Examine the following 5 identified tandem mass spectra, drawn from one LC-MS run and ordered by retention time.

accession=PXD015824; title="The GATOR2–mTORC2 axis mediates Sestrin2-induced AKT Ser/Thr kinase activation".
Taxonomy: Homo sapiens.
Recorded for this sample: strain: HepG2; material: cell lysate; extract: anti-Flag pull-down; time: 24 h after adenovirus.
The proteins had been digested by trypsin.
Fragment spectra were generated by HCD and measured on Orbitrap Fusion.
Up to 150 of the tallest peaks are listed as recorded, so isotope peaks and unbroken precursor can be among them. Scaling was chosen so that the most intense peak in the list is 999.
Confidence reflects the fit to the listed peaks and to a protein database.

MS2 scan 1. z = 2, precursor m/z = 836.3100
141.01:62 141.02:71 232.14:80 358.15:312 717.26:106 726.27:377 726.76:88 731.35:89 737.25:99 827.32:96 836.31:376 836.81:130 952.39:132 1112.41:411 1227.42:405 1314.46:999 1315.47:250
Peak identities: 232.14: y(2) +GR | 1112.41: y(9) | 1227.42: y(10) +D | 1314.46: y(11) +S | 726.27: y(12)^2 +H | 358.15: b(3) +YGH | 717.26: y(12)-18^2 | 836.31: precursor^2 | 726.76: y(12)^2 M+1 | 836.81: precursor^2 M+1 | 1315.47: y(11) M+1
Leading candidate: YGHSDC(cam)C(cam)SQSEEGR [90%]
Modified residues: carbamidomethylation on C6 and carbamidomethylation on C7
Elemental formula: C63H94N22O28S2
Calculated monoisotopic mass: 1670.6049 Da
Error: +0.3 ppm
Share of listed intensity explained: 87%
Bond coverage: 5 of 13
Source protein: Alpha-fetoprotein (AFP, P02771)
Residues the ladder does not order: Y1-G2, C6-E12, G13-R14

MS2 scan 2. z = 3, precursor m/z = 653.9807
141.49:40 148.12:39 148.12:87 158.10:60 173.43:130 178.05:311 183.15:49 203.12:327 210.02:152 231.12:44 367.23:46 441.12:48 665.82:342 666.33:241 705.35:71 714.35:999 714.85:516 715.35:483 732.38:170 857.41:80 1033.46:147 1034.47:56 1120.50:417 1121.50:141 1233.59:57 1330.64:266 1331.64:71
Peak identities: 732.38: y(5) | 1033.46: y(8) +GED | 1120.50: y(9) +S | 1233.59: y(10) +I | 1330.64: y(11) +P | 665.82: y(11)^2 | 714.35: y(12)^2 +P | 231.12: b(2) +MV | 705.35: y(12)-18^2 | 203.12: a(2) | 666.33: y(11)^2 M+1 | 714.85: y(12)^2 M+1 | 715.35: y(12)^2 M+2 | 1034.47: y(8) M+1 | 1121.50: y(9) M+1 | 1331.64: y(11) M+1
Leading candidate: MVQSSPPISGEDNKWER [90%]
Modified residues: none
Elemental formula: C83H130N24O29S
Calculated monoisotopic mass: 1958.9156 Da
Error: +2.4 ppm
Share of listed intensity explained: 81%
Bond coverage: 7 of 16
Source protein: Girdin (CCDC88A, Q3V6T2)
Residues the ladder does not order: M1-V2, Q3-S5, G10-D12, N13-R17

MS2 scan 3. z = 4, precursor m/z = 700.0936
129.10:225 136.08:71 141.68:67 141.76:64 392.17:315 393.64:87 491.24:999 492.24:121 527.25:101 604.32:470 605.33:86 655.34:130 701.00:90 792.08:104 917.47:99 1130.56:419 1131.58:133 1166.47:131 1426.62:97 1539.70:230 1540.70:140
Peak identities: 392.17: y(3) +C(cam)GR | 491.24: y(4) +V | 604.32: y(5) +I | 1130.56: y(10) | 1166.47: b(9) | 1426.62: b(11) +FL | 1539.70: b(12) +I | 527.25: internal PSDNL | 136.08: imm Y | 492.24: y(4) M+1 | 605.33: y(5) M+1 | 1540.70: b(12) M+1
Leading candidate: DTEQYEREDFLIKPSDNLIVC(cam)GR [90%]
Modified residues: carbamidomethylation on C21
Elemental formula: C120H189N33O42S
Calculated monoisotopic mass: 2796.3389 Da
Error: +2.3 ppm
Share of listed intensity explained: 76%
Bond coverage: 7 of 22
Source protein: Periodic tryptophan protein 1 homolog (PWP1, Q13610)
Residues the ladder does not order: D1-D9, F10-L11, P14-L18, C21-R23

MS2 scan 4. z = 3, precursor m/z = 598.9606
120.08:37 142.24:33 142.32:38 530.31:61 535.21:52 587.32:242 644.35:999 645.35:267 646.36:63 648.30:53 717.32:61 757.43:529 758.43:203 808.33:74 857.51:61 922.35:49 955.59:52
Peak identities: 530.31: y(5) | 587.32: y(6) +G | 644.35: y(7) +G | 757.43: y(8) +I | 535.21: b(5) | 648.30: b(6) +L | 808.33: b(7) +C(cam) | 922.35: b(8)-17 | 120.08: imm F | 645.35: y(7) M+1 | 758.43: y(8) M+1
Leading candidate: FDTGNLC(cam)MVIGGANLGR [90%]
Modified residues: carbamidomethylation on C7
Elemental formula: C75H123N23O24S2
Calculated monoisotopic mass: 1793.8553 Da
Error: +2.6 ppm
Share of listed intensity explained: 89%
Bond coverage: 7 of 16
Source protein: Small ribosomal subunit protein eS4, Y isoform 1 (RPS4Y1, P22090)
Residues the ladder does not order: F1-N5, M8-V9, A13-R17

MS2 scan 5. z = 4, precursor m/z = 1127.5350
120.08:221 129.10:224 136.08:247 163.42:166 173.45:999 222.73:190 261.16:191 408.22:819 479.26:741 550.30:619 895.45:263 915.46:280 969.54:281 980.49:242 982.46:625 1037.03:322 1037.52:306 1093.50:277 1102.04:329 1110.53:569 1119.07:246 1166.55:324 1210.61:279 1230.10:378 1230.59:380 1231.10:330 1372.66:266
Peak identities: 261.16: y(2) +NK | 408.22: y(3) +F | 479.26: y(4) +A | 550.30: y(5) +A | 895.45: y(8) +MDV | 982.46: y(9) +S | 1110.53: y(10) +Q | 1372.66: y(12) +YV | 980.49: b(17)^2 | 1037.03: b(18)^2 +L | 1230.10: b(21)^2 +EEQ | 915.46: b(24)^3 +ITA | 129.10: y(1)-18 | 1093.50: y(10)-17 | 120.08: imm F | 136.08: imm Y | 1037.52: b(18)^2 M+1
Leading candidate: KLQIQC(cam)VVEDDKVGTDMLEEQITAFEDYVQSMDVAAFNK [90%]
Modified residues: carbamidomethylation on C6
Elemental formula: C195H308N48O68S3
Calculated monoisotopic mass: 4506.1281 Da
Error: -3.8 ppm
Share of listed intensity explained: 65%
Bond coverage: 12 of 38
Source protein: Elongation factor 1-beta (EEF1B2, P24534)
Residues the ladder does not order: K1-M17, E19-Q21, I22-A24, F25-D27, Y28-V29, M32-V34, N38-K39